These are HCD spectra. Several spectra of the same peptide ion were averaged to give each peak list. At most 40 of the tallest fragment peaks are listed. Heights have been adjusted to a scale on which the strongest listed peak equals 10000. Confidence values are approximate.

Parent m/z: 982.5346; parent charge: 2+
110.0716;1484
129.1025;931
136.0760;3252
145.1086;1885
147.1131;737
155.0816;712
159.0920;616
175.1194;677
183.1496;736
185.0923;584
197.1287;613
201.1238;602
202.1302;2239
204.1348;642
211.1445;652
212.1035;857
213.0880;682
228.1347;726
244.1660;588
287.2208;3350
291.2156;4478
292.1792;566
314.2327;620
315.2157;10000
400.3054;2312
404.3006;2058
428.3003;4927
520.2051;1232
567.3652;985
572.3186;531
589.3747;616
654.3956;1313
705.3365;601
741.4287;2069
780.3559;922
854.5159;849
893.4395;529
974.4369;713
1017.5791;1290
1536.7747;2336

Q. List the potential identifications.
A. (itraq4)-GIIPGSYDYLSSYLK(itraq4) [0.99]

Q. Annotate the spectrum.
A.
136.0760,imm(Y)
145.1086,cleaved tag
155.0816,internal PG
183.1496,internal IP-CO
201.1238,internal LS
202.1302,b1
211.1445,internal IP
287.2208,a2
291.2156,y1
315.2157,b2
400.3054,a3
404.3006,y2
428.3003,b3
520.2051,internal PGSYD
567.3652,y3
654.3956,y4
741.4287,y5
854.5159,y6
1017.5791,y7
1536.7747,y12

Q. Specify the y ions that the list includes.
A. y1, y2, y3, y4, y5, y6, y7 and y12.

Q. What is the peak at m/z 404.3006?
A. The annotation at m/z 404.3006 is y2, which stands for the last 2 residues (LK), charge 1+.

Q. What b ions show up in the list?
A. b1, b2 and b3.